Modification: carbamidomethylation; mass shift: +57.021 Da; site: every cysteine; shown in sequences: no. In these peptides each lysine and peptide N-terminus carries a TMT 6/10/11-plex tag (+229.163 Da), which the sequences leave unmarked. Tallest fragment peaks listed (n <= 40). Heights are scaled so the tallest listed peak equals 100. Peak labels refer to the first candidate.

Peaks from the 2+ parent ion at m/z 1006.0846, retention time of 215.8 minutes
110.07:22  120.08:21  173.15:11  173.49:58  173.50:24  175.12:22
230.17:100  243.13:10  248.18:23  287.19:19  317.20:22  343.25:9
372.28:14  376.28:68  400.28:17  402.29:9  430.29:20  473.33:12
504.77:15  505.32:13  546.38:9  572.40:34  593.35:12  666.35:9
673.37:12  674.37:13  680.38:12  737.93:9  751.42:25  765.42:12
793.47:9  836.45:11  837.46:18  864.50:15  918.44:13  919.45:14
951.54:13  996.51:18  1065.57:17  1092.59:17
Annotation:
120.08: Imm-F
230.17: cleaved tag
317.20: b1
376.28: y1
402.29: a2
430.29: b2
572.40: y3
593.35: b3
680.38: b4
751.42: b5
864.50: b6
951.54: b7
Peptide matches:
1) SLYSAISLFNNPVK | 99%
Formula: C88[13C]8H153N19[15N]2O25; Monoisotopic mass: 2010.1556 Da; Share of listed intensity explained: 44%; Bonds covered: 9 of 13; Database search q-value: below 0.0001; Protein match: Asporin (ASPN, A0A8D1VZA0); Location: 332-345; Organism: Sus scrofa

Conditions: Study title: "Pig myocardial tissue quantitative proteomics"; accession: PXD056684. The sample was prepared from Sus scrofa domesticus. Experimental condition: strain: Large White; material: myocardial tissue. The digesting enzyme was trypsin. Run on Orbitrap Fusion, fragmented with HCD.